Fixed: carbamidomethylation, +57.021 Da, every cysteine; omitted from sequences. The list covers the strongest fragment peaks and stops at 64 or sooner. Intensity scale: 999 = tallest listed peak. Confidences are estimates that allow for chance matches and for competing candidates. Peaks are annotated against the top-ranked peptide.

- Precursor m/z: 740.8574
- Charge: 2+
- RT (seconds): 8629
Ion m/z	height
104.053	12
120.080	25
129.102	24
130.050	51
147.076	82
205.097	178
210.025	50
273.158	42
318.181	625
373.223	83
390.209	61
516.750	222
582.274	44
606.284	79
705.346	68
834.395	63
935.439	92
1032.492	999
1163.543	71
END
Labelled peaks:
ion	m/z
imm. M	104.053
imm. F	120.080
b2	205.097
b3	318.181
y3	390.209
y9(2+)	516.750
y10(2+)	582.274
y5	606.284
y6	705.346
y7	834.395
y8	935.439
y9	1032.492
y10	1163.543
Proposed peptide: FGLMPTEVTDNTR, secure, 99%
PTMs: none; Calculated mass: 1479.7028 Da; Error: -1.7 ppm; Matched intensity: 88%; Backbone bonds with an ion: 8 of 12; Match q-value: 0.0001; Protein match: Chemotaxis protein CheW (PP_4332, Q88EX0); Residues: 72-84; Neutral mass: 1479.700 Da; Residues whose order the peaks leave open: F1-G2, T9-D10, N11-R13

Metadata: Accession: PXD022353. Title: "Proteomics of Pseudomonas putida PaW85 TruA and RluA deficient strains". Species of origin: Pseudomonas putida KT2440. Sample details: strain: PaW85 (KT2440 isogenic); material: whole cells; genotype: wild type; medium: M9 glucose + casamino acids; time: mid-log phase. The proteins were cleaved with trypsin. Acquired on LTQ Orbitrap XL.